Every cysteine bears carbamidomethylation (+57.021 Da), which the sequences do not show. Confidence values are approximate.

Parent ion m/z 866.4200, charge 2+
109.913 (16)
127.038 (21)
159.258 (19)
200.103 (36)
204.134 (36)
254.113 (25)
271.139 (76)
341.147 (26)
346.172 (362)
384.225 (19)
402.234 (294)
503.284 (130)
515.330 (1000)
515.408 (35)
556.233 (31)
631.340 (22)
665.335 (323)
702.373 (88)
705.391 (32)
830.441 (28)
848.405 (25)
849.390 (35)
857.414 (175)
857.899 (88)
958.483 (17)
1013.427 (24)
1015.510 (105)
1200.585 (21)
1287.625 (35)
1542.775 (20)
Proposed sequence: QAASSSGQGQQAQTPTGK (firm)
Formula: C68H114N24O29
Species: Homo sapiens
Order not shown by the fragments: Q1-A2, G7-Q8, P15-T16, G17-K18
Annotation: y(4)+ (402.23); precursor-H2O++ (857.41); y(5)+ (503.28); y(10)+ (1015.51); precursor-NH3++ (857.90); y(7)+ (702.37); b(3)+ (271.14); b(2)+ (200.10); y(2)+ (204.13); y(13)+ (1287.63); y(8)+ (830.44); b(4)-NH3+ (341.15); b(3)-NH3+ (254.11); b(11)-NH3+ (1013.43); y(6)+ (631.34); y(12)+ (1200.59); y(4)-H2O+ (384.23); y(9)+ (958.48)

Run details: The sample material stems from Homo sapiens. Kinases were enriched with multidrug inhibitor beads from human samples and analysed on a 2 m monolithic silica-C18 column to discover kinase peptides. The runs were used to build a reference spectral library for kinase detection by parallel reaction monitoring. Sample conditions: extract: multidrug inhibitor bead kinase enrichment; method: 2 m monolithic silica-C18 column, Q Exactive. Precursors were fragmented using HCD.